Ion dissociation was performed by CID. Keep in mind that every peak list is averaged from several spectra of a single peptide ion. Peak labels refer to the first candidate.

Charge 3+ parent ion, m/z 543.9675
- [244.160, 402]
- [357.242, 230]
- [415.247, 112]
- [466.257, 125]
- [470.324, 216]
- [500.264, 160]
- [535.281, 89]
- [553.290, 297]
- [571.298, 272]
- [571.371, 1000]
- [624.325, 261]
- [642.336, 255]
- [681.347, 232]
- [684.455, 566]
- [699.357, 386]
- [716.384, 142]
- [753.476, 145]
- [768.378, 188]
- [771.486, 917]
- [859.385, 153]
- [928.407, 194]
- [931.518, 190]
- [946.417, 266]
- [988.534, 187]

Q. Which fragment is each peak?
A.
| m/z | ion |
|---|---|
| 244.16 | y2 +PK |
| 357.24 | y3 +L |
| 470.32 | y4 +L |
| 571.37 | y5 +T |
| 684.46 | y6 +L |
| 771.49 | y7 +S |
| 931.52 | y8 +C(cam) |
| 466.26 | y8++ |
| 988.53 | y9 +G |
| 500.26 | b4 |
| 571.30 | b5 +A |
| 642.34 | b6 +A |
| 699.36 | b7 +G |
| 859.39 | b8 +C(cam) |
| 946.42 | b9 +S |
| 753.48 | y7-H2O |
| 553.29 | b5-H2O |
| 624.33 | b6-H2O |
| 681.35 | b7-H2O |
| 928.41 | b9-H2O |
| 415.25 | SLTL internal |

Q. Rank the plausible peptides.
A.
1. EKLEAAGC(cam)SLTLLPK, probability 0.99